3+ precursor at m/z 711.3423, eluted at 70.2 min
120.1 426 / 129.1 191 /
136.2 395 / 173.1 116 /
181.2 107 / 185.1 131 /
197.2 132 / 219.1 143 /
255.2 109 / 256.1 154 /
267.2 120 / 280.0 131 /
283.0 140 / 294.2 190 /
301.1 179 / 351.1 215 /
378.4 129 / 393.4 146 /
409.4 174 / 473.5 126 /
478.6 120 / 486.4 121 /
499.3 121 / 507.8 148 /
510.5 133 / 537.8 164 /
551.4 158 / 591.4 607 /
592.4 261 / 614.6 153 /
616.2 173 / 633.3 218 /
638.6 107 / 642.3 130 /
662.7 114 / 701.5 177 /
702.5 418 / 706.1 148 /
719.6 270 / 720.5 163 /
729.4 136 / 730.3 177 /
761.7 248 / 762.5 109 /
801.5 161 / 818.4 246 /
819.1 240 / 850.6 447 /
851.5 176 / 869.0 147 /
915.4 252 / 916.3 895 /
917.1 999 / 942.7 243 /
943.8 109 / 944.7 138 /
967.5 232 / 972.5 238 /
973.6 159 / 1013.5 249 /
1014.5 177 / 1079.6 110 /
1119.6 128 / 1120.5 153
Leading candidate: GTREGDLADGFYMQPTVFK (99%)
PTMs: none
Precursor mass error: +0.3 ppm
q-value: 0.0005
Species: Methylorubrum extorquens
Fragment ions:
120.1 426 <immonium F> / 129.1 191 <y(1)-18> /
136.2 395 <immonium Y> / 173.1 116 <n/a> /
181.2 107 <n/a> / 185.1 131 <n/a> /
197.2 132 <y(3)(2+)> / 219.1 143 <n/a> /
255.2 109 <n/a> / 256.1 154 <n/a> /
267.2 120 <n/a> / 280.0 131 <n/a> /
283.0 140 <n/a> / 294.2 190 <y(2)> /
301.1 179 <n/a> / 351.1 215 <n/a> /
378.4 129 <n/a> / 393.4 146 <y(3)> /
409.4 174 <n/a> / 473.5 126 <n/a> /
478.6 120 <n/a> / 486.4 121 <n/a> /
499.3 121 <n/a> / 507.8 148 <n/a> /
510.5 133 <n/a> / 537.8 164 <n/a> /
551.4 158 <b(11)-18(2+)> / 591.4 607 <y(5)> /
592.4 261 <y(5) iso1> / 614.6 153 <n/a> /
616.2 173 <b(6)> / 633.3 218 <n/a> /
638.6 107 <n/a> / 642.3 130 <b(12)(2+)> /
662.7 114 <n/a> / 701.5 177 <n/a> /
702.5 418 <y(12)(2+)> / 706.1 148 <n/a> /
719.6 270 <y(6)> / 720.5 163 <y(6) iso1> /
729.4 136 <b(7)> / 730.3 177 <n/a> /
761.7 248 <n/a> / 762.5 109 <n/a> /
801.5 161 <n/a> / 818.4 246 <n/a> /
819.1 240 <n/a> / 850.6 447 <y(7)> /
851.5 176 <y(7) iso1> / 869.0 147 <n/a> /
915.4 252 <b(9)> / 916.3 895 <n/a> /
917.1 999 <n/a> / 942.7 243 <n/a> /
943.8 109 <n/a> / 944.7 138 <n/a> /
967.5 232 <n/a> / 972.5 238 <b(10)> /
973.6 159 <b(10) iso1> / 1013.5 249 <y(8)> /
1014.5 177 <y(8) iso1> / 1079.6 110 <n/a> /
1119.6 128 <b(11)> / 1120.5 153 <n/a>

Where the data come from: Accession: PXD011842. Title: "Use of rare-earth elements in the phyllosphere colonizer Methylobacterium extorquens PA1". Material from Methylorubrum extorquens PA1 was analysed. Sample conditions: strain: PA1; material: bacterial cells. The protease here was trypsin. Data were collected with HCD fragmentation on Orbitrap Fusion. Expect fragment mass errors of up to 0.5 m/z.